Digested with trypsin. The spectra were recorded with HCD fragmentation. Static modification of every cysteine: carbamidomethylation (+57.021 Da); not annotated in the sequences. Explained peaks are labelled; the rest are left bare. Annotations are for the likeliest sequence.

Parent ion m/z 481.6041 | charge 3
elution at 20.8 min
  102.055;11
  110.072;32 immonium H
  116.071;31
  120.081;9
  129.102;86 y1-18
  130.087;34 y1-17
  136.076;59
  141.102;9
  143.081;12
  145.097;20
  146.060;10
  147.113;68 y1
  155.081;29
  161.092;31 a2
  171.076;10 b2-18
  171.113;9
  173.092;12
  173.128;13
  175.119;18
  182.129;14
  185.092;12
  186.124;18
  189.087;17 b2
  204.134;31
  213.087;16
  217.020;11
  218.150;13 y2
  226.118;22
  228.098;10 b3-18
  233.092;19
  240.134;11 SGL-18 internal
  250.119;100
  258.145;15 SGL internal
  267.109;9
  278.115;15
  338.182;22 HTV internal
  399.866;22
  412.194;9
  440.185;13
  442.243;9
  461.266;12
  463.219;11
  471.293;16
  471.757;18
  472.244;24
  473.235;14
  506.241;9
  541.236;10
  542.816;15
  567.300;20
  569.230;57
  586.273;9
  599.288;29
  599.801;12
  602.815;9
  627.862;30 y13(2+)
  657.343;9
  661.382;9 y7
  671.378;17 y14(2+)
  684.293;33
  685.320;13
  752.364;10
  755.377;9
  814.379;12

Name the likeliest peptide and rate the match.
TSGLGKTHTVGSVAK
Confidence: firm, 99%

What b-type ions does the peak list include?
b2.

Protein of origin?
Villin-1 (Vil1, Q62468), residues 355 to 369.

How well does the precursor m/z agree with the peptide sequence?
Theoretical m/z = 481.6036, thus error = +1.1 ppm.